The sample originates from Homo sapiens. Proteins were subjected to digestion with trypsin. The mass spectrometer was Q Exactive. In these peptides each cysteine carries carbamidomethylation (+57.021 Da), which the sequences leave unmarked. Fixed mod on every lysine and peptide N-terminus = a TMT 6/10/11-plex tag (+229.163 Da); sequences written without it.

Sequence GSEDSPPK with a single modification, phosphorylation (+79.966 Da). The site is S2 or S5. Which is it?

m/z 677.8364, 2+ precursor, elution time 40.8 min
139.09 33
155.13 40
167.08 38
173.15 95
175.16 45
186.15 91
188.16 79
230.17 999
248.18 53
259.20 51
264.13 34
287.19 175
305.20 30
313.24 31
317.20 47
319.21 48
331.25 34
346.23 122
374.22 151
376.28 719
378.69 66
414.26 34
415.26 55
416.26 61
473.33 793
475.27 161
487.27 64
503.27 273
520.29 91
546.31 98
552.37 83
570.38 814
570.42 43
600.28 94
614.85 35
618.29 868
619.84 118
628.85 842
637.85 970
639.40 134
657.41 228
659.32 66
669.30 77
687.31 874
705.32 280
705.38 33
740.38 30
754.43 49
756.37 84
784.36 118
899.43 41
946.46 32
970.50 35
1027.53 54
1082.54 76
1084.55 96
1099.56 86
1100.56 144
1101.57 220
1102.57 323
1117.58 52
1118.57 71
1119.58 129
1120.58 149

The fragment evidence, b_2 at 374.22, b_3 at 503.27 and b_4 at 618.29, agrees with S5 but not with S2. Result: site S5, GSEDS(ph)PPK.

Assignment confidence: very strong
Assigned peaks: tag ion (230.17), a_1 (259.20), b_1 (287.19), a_2 (346.23), b_2 (374.22), y_1 (376.28), y_2 (473.33), a_3 (475.27), b_3 (503.27), y_3-H2O (552.37), y_3 (570.38), b_4-H2O (600.28), b_4 (618.29), precursor-H3PO4++ (628.85), y_4-H3PO4 (639.40), b_5-H3PO4 (687.31), y_5-H3PO4 (754.43), b_6-H3PO4 (784.36), y_7-H3PO4 (970.50)